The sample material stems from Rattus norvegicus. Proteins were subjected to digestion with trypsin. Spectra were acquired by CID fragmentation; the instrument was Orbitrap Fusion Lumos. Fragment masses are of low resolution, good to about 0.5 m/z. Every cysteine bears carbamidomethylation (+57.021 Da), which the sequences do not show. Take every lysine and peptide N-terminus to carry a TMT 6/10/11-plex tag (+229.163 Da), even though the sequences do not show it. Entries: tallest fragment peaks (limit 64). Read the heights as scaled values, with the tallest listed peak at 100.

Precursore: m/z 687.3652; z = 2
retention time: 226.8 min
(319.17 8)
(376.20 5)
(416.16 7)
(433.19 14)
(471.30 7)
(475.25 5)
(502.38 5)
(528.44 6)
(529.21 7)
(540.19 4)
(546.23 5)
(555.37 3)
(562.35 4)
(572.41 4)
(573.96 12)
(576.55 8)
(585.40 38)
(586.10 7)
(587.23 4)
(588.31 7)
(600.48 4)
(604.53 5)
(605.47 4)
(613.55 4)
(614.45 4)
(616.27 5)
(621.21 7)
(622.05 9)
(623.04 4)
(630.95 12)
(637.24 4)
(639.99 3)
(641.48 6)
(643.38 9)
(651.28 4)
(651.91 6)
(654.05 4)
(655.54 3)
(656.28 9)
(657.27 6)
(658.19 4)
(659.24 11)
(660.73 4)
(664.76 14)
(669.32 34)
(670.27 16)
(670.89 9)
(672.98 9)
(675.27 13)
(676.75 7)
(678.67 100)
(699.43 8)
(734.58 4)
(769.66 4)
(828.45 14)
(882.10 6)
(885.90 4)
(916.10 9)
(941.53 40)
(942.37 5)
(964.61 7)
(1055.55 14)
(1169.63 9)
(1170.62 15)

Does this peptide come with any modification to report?
None to report.

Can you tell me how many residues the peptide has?
9 residues in total.

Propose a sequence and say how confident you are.
IDLQEINNW [99%]

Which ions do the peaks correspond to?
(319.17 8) [y2]
(376.20 5) [?]
(416.16 7) [y3-NH3]
(433.19 14) [y3]
(471.30 7) [?]
(475.25 5) [?]
(502.38 5) [?]
(528.44 6) [?]
(529.21 7) [y4-NH3]
(540.19 4) [?]
(546.23 5) [y4]
(555.37 3) [?]
(562.35 4) [?]
(572.41 4) [?]
(573.96 12) [?]
(576.55 8) [?]
(585.40 38) [?]
(586.10 7) [?]
(587.23 4) [?]
(588.31 7) [?]
(600.48 4) [?]
(604.53 5) [?]
(605.47 4) [?]
(613.55 4) [?]
(614.45 4) [?]
(616.27 5) [?]
(621.21 7) [?]
(622.05 9) [?]
(623.04 4) [?]
(630.95 12) [?]
(637.24 4) [?]
(639.99 3) [?]
(641.48 6) [?]
(643.38 9) [?]
(651.28 4) [?]
(651.91 6) [?]
(654.05 4) [?]
(655.54 3) [?]
(656.28 9) [?]
(657.27 6) [?]
(658.19 4) [?]
(659.24 11) [?]
(660.73 4) [?]
(664.76 14) [?]
(669.32 34) [?]
(670.27 16) [?]
(670.89 9) [?]
(672.98 9) [?]
(675.27 13) [y5]
(676.75 7) [?]
(678.67 100) [parent-H2O++]
(699.43 8) [b4]
(734.58 4) [?]
(769.66 4) [?]
(828.45 14) [b5]
(882.10 6) [?]
(885.90 4) [?]
(916.10 9) [?]
(941.53 40) [b6]
(942.37 5) [b6 M+1]
(964.61 7) [?]
(1055.55 14) [b7]
(1169.63 9) [b8]
(1170.62 15) [?]

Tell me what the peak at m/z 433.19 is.
The ion y3 gives the peak at m/z 433.19; it corresponds to the last 3 residues (NNW), charge 1+.

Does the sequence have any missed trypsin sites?
The peptide contains none.